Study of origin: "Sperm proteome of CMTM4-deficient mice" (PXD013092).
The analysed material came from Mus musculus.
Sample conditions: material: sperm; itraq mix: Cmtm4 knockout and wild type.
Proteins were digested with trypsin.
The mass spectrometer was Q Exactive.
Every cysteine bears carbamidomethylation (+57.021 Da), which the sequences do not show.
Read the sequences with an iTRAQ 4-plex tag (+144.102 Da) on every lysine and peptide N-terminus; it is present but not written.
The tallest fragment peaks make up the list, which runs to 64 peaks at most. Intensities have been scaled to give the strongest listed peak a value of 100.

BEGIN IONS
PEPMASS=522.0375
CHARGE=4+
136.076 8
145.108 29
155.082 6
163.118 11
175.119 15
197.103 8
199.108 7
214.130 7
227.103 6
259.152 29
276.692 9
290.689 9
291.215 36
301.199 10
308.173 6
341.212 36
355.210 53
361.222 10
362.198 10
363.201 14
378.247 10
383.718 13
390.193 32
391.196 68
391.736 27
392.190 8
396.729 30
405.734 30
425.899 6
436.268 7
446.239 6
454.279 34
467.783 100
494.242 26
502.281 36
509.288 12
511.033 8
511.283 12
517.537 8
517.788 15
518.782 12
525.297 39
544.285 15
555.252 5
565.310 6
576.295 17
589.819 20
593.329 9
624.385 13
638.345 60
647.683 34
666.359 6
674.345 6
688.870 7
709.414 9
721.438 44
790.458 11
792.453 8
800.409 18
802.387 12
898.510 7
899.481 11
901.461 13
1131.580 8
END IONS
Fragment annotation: 291.215: y1, 454.279: y2, 624.385: y4, 721.438: y5, 361.222: y5++, 467.783: y7++, 525.297: y8++, 589.819: y9++, 638.345: y10++, 425.899: y10+++, 688.870: y11++, 593.329: y13+++, 308.173: b1, 290.689: b2++, 709.414: b3, 355.210: b3++, 405.734: b4++, 518.782: b6++, 576.295: b7++, 436.268: y2-H2O, 792.453: b4-H2O, 396.729: b4-H2O++, 674.345: b9-NH3++, 517.537: precursor-H2O++++, 517.788: precursor-NH3++++, 155.082: internal-PG, 199.108: internal-TP, 214.130: internal-GR, 227.103: internal-PE, 555.252: internal-PEN[Deamidated]GR, 136.076: immonium Y, 145.108: intact tag
Suggested sequence: YKETPEN[Deamidated]GRPGIYK
Assignment confidence: 99%
Molecular formula: C86[13C]9H149N22[15N]3O27
Theoretical neutral mass: 2084.1268 Da
Mass error: -2.8 ppm
Explained intensity: 55%
Bonds covered: 11 of 13
Neutral mass: 2084.121 Da